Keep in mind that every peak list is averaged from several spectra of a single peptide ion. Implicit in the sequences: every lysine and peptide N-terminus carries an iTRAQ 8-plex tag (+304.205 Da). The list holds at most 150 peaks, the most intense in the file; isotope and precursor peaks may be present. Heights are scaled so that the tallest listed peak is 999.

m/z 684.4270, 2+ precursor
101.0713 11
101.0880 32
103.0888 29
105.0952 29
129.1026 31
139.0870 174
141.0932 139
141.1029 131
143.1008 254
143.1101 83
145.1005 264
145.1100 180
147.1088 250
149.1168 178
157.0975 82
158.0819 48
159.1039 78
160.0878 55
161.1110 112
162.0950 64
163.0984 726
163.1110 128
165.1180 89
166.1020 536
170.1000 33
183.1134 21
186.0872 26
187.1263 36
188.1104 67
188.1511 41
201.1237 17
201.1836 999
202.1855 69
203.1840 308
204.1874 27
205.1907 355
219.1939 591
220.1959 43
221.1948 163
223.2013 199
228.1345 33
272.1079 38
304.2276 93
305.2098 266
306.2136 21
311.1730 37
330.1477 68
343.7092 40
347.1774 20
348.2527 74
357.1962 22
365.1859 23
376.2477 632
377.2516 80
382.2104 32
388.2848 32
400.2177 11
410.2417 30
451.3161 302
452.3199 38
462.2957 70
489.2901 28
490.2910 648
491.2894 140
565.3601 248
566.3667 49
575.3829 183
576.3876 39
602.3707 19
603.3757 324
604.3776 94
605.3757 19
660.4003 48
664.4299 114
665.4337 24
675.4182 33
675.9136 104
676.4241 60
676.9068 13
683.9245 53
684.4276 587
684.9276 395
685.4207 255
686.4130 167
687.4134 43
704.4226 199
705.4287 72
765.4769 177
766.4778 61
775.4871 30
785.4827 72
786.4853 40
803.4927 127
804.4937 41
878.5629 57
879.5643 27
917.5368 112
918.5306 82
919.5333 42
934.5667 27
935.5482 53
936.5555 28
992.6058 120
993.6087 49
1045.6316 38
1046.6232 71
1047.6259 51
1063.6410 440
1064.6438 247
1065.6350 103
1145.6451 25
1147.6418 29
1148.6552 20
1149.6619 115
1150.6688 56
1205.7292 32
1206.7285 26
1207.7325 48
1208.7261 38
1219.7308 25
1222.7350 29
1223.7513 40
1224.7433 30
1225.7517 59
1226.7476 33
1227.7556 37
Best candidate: ANITVNK
Estimated probability: 99%
Formula: C46[13C]14H106N16[15N]2O17
Bond coverage: 6 of 6
Residues whose order the peaks leave open: none
Peak identities: 451.3161 -> y1+; 565.3601 -> y2+; 664.4299 -> y3+; 765.4769 -> y4+; 878.5629 -> y5+; 992.6058 -> y6+; 376.2477 -> b1+; 490.2910 -> b2+; 603.3757 -> b3+; 704.4226 -> b4+; 803.4927 -> b5+; 917.5368 -> b6+; 686.4130 -> b4-H2O+; 785.4827 -> b5-H2O+; 348.2527 -> a1+; 462.2957 -> a2+; 575.3829 -> a3+; 676.4241 -> a4+; 775.4871 -> a5+; 675.4182 -> p-H2O++; 675.9136 -> p-NH3++; 684.4276 -> p++; 305.2098 -> whole tag; 306.2136 -> whole tag iso1; 377.2516 -> b1+ iso1; 452.3199 -> y1+ iso1; 491.2894 -> b2+ iso1; 566.3667 -> y2+ iso1; 576.3876 -> a3+ iso1; 604.3776 -> b3+ iso1; 605.3757 -> b3+ iso2; 665.4337 -> y3+ iso1; 684.9276 -> p++ iso1; 685.4207 -> p++ iso2; 687.4134 -> b4-H2O+ iso1; 705.4287 -> b4+ iso1; 766.4778 -> y4+ iso1; 786.4853 -> b5-H2O+ iso1; 804.4937 -> b5+ iso1; 879.5643 -> y5+ iso1; 918.5306 -> b6+ iso1; 919.5333 -> b6+ iso2; 993.6087 -> y6+ iso1

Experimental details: Source species: Escherichia coli. Fragmentation = HCD.